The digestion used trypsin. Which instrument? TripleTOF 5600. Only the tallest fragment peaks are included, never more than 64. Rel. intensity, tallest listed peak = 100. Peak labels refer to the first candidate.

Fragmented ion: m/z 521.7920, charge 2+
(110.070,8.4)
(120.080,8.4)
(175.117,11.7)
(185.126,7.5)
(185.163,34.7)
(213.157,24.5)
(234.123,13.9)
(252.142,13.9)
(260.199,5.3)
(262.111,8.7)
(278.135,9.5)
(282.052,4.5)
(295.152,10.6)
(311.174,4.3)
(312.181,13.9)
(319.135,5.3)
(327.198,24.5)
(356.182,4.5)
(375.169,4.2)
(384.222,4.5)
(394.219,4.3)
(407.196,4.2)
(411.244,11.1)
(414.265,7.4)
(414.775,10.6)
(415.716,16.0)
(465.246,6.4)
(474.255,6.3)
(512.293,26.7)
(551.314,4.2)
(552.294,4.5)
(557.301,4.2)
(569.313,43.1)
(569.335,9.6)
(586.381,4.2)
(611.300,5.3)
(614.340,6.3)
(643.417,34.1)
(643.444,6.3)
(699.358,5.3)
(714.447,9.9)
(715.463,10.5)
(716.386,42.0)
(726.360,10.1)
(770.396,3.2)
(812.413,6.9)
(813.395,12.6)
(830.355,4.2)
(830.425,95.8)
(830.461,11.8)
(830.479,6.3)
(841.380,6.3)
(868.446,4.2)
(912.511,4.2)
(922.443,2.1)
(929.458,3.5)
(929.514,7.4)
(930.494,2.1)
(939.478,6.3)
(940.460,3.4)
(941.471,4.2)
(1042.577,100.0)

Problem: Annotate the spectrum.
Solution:
175.117  y(1)
312.181  y(2)
411.244  y(3)
512.293  y(4)
569.313  y(5)
716.386  y(6)
830.425  y(7)
415.716  y(7)++
465.246  y(8)++
213.157  b(2)
327.198  b(3)
295.152  y(2)-NH3
394.219  y(3)-NH3
551.314  y(5)-H2O
552.294  y(5)-NH3
699.358  y(6)-NH3
812.413  y(7)-H2O
813.395  y(7)-NH3
614.340  b(6)-H2O
185.163  a(2)
1042.577  prec
110.070  Imm-H
120.080  Imm-F

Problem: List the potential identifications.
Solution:
1. LVNFGTVHR	0.99

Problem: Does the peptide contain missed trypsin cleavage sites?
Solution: No, none.